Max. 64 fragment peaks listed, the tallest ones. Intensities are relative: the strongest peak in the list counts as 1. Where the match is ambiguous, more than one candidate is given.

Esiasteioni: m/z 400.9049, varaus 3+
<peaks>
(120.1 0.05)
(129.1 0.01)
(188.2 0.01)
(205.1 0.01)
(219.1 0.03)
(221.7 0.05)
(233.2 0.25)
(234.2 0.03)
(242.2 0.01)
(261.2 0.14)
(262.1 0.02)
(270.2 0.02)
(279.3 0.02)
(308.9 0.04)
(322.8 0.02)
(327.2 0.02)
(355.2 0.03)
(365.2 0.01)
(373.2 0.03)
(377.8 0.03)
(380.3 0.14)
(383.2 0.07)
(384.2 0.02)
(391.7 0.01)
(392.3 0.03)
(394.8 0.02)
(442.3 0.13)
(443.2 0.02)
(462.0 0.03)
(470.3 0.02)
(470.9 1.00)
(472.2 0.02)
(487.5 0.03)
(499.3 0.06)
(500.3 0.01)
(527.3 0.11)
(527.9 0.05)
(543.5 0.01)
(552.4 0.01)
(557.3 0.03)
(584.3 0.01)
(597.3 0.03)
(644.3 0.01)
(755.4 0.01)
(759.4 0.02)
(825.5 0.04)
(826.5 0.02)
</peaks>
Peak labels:
ion	m/z
y4+	442.3
y4++	221.7
y5+	557.3
y9++	470.9
b2+	261.2
b6++	322.8
b7++	380.3
y3-H2O+	327.2
a2+	233.2
y10++ or b5-H2O+	527.3
y4+ isotope	443.2
Proposed sequence: FLGKVVDPTKP
How sure: 0.99
Modified residues: none; Formula: C57H93N13O15; Calculated monoisotopic mass: 1199.6914 Da; Precursor error: +1.2 ppm; Share of listed intensity explained: 68%; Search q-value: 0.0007; Source protein: Kallistatin (SERPINA4, P29622); Taxon: Homo sapiens

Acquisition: The material is from Homo sapiens. Conditions of this sample: method: Orbitrap Fusion Lumos, chymotrypsin digest, CID. The digest was prepared with chymotrypsin. The fragmentation method was CID. Expect fragment mass errors of up to 0.5 m/z.